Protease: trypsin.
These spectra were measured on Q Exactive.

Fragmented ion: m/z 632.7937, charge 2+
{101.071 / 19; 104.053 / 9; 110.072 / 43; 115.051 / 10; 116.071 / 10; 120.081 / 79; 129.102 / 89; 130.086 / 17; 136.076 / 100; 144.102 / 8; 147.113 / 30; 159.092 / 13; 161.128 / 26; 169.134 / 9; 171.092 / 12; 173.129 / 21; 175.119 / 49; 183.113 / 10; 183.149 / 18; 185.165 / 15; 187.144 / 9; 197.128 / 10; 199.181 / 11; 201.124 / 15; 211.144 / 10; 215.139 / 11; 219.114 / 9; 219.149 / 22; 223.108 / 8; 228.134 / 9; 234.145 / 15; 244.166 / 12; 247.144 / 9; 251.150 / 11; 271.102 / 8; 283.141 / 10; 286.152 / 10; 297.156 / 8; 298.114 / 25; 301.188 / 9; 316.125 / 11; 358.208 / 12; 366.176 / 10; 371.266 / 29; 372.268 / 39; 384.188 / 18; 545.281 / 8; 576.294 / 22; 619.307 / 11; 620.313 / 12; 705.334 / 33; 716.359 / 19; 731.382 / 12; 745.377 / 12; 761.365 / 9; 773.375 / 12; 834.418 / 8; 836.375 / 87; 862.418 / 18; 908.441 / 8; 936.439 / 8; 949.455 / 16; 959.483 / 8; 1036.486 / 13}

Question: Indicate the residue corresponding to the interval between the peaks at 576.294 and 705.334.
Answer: Spacing 129.040 -> glutamate (E), residue mass 129.043.

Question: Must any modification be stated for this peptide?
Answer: Yes, namely carbamidomethylation on C8.

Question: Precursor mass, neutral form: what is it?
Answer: 1263.573 Da, from (m/z − 1.00728) × 2.

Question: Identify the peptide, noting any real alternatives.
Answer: GGNSIMEC(cam)LQR
Conf.: secure, 99%

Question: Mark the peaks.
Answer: y1 at 175.119 | y4 at 576.294 | y5 at 705.334 | y6 at 836.375 | y7 at 949.455 | y8 at 1036.486 | b2 at 115.051 | b4 at 316.125 | y2-NH3 at 286.152 | b4-H2O at 298.114 | Imm-Q at 101.071 | Imm-M at 104.053

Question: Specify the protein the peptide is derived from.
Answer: Phospholipase (NCU06342, Q7S9W4), residues 508 to 518.

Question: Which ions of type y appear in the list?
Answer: y1, y4, y5, y6, y7 and y8.